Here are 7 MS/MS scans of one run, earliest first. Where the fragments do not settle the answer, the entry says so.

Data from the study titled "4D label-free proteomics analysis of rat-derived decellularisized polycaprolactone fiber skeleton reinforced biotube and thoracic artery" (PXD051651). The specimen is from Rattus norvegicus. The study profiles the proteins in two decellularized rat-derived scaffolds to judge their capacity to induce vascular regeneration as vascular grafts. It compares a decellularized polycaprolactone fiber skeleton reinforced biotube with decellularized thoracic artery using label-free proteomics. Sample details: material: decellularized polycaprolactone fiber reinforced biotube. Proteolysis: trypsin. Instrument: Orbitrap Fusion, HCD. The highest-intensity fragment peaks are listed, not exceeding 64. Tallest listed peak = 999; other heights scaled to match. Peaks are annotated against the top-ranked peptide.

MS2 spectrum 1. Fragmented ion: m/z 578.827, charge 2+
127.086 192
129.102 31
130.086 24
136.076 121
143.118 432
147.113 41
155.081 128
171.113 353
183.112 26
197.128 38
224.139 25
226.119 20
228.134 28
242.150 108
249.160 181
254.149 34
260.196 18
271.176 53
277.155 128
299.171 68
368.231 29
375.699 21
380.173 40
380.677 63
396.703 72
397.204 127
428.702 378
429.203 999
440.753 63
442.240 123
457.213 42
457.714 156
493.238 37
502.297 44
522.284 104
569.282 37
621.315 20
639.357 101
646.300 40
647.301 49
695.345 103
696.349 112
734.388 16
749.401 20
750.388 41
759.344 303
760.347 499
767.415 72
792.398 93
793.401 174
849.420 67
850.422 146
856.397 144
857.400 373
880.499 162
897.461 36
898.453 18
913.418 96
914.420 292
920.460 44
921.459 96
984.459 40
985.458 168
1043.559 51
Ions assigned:
mz,ion
129.102,y_1-H2O
130.086,y_1-NH3
136.076,imm(Y)
147.113,y_1
249.160,a_2
260.196,y_2
277.155,b_2
375.699,y_6-NH3^2
440.753,y_7^2
502.297,y_4
522.284,y_8^2
639.357,y_5
750.388,y_6-NH3
767.415,y_6
880.499,y_7
897.461,b_7
1043.559,y_8
Likeliest peptide: IYLQHNQLK
Probability: 0.98
Intensity explained: 16%
Backbone bonds with an ion: 7 of 8
Species: Rattus norvegicus
Termini: one end was not made by the enzyme
Residues whose order the peaks leave open: N6-Q7

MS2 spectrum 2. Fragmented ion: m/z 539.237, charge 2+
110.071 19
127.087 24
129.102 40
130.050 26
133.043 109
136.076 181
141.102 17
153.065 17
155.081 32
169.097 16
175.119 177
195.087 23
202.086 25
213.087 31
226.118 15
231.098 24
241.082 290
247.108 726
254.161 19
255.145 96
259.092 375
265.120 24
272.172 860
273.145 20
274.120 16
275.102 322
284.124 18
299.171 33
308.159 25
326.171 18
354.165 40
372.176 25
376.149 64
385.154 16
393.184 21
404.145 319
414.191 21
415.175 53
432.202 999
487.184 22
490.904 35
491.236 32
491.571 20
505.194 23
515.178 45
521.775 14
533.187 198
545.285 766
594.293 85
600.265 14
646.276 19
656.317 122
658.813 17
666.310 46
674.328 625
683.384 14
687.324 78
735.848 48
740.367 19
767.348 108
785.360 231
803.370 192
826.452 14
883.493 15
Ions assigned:
mz,ion
133.043,imm(C(cam))
136.076,imm(Y)
175.119,y_1
213.087,E[-18.0106]E-CO internal
241.082,E[-18.0106]E internal
254.161,y_2-H2O
255.145,y_2-NH3
265.120,a_2
272.172,y_2
273.145,y_4^2
274.120,LC[+57.0215] internal
275.102,b_2-H2O
354.165,E[-18.0106]EL internal
376.149,a_3
393.184,y_6^2
404.145,b_3
414.191,y_3-H2O
415.175,y_3-NH3
432.202,y_3
505.194,a_4
515.178,b_4-H2O
533.187,b_4
545.285,y_4
646.276,b_5
656.317,y_5-H2O
674.328,y_5
767.348,y_6-H2O
785.360,y_6
Likeliest peptide: EYE[-18.0106]ELC[+57.0215]PR
Probability: 0.85
Also possible: none of these (confidence 0.15)
Intensity explained: 73%
Backbone bonds with an ion: 6 of 7
Species: Rattus norvegicus
Residues whose order the peaks leave open: E1-Y2

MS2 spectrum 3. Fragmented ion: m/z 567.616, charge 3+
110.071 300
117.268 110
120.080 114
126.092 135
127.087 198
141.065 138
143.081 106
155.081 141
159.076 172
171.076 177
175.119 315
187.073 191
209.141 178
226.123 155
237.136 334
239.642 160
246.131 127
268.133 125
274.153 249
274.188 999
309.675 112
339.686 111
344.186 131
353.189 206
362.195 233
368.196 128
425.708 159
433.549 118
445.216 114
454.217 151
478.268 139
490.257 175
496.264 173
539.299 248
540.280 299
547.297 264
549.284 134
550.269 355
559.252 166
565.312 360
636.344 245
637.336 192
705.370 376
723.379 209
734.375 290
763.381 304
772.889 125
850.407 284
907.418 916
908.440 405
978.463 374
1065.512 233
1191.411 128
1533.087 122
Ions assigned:
mz,ion
110.071,imm(H)
120.080,imm(F)
141.065,SA-H2O internal
159.076,SA internal
175.119,y_1
209.141,a_2
237.136,b_2
239.642,b_4^2
274.153,b_5-H2O^2
274.188,y_2
309.675,b_6-H2O^2
353.189,b_7-H2O^2
362.195,b_7^2
425.708,y_8^2
445.216,y_9-H2O^2
454.217,y_9^2
490.257,y_4
547.297,b_5-H2O
565.312,b_5
636.344,b_6
637.336,y_5
705.370,b_7-H2O
723.379,b_7
763.381,y_7
850.407,y_8
907.418,y_9
978.463,y_10
1065.512,y_11
Likeliest peptide: HVLQSASAGSGS[-18.0106]FTDVR
Probability: 0.80
Also possible: none of these (confidence 0.20)

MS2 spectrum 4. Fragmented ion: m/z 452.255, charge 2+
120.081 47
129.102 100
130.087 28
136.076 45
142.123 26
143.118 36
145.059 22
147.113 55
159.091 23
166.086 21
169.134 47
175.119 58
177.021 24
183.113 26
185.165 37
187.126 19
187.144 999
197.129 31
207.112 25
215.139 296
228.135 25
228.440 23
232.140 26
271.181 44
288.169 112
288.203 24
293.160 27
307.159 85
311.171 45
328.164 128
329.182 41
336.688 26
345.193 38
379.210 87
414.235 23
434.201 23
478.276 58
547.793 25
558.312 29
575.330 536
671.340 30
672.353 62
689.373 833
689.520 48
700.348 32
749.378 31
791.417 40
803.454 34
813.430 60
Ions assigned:
mz,ion
120.081,imm(F)
175.119,y_1
187.144,a_2
197.129,b_2-H2O
215.139,b_2
228.135,IN internal
232.140,y_2
288.169,y_5^2
311.171,b_3-H2O
329.182,b_3
345.193,y_6^2
379.210,y_3
478.276,y_4
575.330,y_5
672.353,y_6-NH3
689.373,y_6
Likeliest peptide: TINPVFGR
Probability: 0.99
Intensity explained: 72%
Backbone bonds with an ion: 6 of 7
Species: Rattus norvegicus
Termini: one end was not made by the enzyme
Residues whose order the peaks leave open: T1-I2

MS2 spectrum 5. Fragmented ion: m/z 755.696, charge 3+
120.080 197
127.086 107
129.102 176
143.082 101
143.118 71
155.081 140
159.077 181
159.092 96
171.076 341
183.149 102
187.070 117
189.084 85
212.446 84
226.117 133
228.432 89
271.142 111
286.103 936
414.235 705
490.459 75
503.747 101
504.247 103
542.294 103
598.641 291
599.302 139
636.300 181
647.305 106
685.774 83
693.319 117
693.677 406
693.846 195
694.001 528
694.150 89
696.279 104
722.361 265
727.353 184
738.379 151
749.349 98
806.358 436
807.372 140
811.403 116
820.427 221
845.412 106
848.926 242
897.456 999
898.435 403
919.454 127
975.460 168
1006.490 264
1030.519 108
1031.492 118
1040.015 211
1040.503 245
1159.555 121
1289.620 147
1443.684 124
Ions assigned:
mz,ion
159.077,a_2
187.070,b_2
286.103,P[+15.9949]GD internal
503.747,y_9^2
504.247,y_9^2 iso1
693.677,y_21^3
693.846,y_13^2
722.361,y_14^2
749.349,y_6
806.358,y_7
811.403,y_16-H2O^2
820.427,y_16^2
848.926,y_17^2
897.456,y_18^2
919.454,y_8
1006.490,y_9
1031.492,y_21-NH3^2
1040.015,y_21^2
1159.555,y_11-NH3
1289.620,y_12
1443.684,y_14
Likeliest peptide: GEP[+15.9949]GDPGPVGPP[+15.9949]GLSIGDEDSKR
Probability: 0.35
Also possible: none of these (confidence 0.65)

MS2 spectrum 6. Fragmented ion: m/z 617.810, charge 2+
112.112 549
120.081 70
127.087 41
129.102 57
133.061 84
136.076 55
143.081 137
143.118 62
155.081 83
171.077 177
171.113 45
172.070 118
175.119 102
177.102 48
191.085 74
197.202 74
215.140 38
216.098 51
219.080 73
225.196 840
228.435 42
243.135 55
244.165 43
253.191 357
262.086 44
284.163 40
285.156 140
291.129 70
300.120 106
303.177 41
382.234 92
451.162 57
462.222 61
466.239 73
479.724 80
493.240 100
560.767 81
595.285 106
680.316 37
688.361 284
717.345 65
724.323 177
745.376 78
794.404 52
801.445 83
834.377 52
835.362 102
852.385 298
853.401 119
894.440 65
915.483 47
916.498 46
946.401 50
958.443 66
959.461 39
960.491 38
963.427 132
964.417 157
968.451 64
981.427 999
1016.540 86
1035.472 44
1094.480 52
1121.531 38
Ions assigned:
mz,ion
175.119,y_1
191.085,a_2
219.080,b_2
688.361,y_6
801.445,y_7
915.483,y_8
1016.540,y_9
Likeliest peptide: SMTNIN[+0.9840]DGLLR
Probability: 0.60
Also possible: none of these (confidence 0.40)

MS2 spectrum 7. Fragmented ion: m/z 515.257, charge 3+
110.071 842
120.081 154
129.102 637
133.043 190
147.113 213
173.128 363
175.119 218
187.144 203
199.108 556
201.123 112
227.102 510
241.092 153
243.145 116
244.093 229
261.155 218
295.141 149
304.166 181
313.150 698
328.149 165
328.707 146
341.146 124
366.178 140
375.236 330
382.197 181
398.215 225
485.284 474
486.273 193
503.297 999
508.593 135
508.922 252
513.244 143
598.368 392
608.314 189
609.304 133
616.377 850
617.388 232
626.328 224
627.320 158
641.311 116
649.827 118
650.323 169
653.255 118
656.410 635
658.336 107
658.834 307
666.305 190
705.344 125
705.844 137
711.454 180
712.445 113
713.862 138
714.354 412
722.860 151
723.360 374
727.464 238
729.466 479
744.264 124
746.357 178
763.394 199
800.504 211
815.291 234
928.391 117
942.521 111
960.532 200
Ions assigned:
mz,ion
133.043,imm(C(cam))
175.119,y_1
243.145,y_4-H2O^2
341.146,b_4-H2O
375.236,y_3
485.284,y_4-H2O
486.273,y_4-NH3
503.297,y_4
598.368,y_5-H2O
616.377,y_5
711.454,y_6-H2O
712.445,y_6-NH3
729.466,y_6
744.264,b_7
800.504,y_7
815.291,b_8
928.391,b_9
942.521,y_8-H2O
960.532,y_8
Likeliest peptide: GDSVD[-18.0106]QC[+57.0215]ALIQSIR
Probability: 0.35
Also possible: GDS[-18.0106]VDQC[+57.0215]ALIQSIR (confidence 0.30); GD[-18.0106]SVDQC[+57.0215]ALIQSIR (confidence 0.20); none of these (confidence 0.15)
The doubt is over which residue is modified.